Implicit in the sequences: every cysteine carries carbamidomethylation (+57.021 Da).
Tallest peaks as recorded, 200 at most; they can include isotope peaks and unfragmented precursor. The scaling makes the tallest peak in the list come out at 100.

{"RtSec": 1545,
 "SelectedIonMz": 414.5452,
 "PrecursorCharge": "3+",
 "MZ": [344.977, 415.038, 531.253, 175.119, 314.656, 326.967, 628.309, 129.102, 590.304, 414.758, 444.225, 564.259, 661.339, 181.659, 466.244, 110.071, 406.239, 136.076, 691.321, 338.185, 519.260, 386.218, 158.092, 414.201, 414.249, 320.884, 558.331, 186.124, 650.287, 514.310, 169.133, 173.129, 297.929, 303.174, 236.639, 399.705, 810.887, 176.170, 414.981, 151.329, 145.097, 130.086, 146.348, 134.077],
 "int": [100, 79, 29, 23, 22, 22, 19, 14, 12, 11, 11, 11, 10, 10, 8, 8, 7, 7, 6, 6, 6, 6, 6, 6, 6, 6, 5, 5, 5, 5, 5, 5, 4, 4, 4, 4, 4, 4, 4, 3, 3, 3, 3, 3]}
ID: M(+15.99)KPAHAAASWR, 0.99
Mods: oxidation on M1
Chemical formula: C54H84N18O14S
Calculated monoisotopic mass: 1240.6135 Da
Share of listed intensity explained: 17%
Bonds covered: 5 of 10
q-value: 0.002
Species: Mycobacterium tuberculosis
Neutral mass: 1240.614 Da
Peak assignments: 175.119 = y_1 | 519.260 = y_4 | 590.304 = y_5 | 661.339 = y_6 | 399.705 = y_7^2 | 444.225 = b_4 | 158.092 = y_1-NH3 | 564.259 = b_5-NH3 | 110.071 = immonium H

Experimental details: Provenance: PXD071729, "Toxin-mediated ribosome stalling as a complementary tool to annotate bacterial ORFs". This one is from Mycobacterium tuberculosis H37Rv. The proteins were cleaved with trypsin. Instrument used: Orbitrap Eclipse.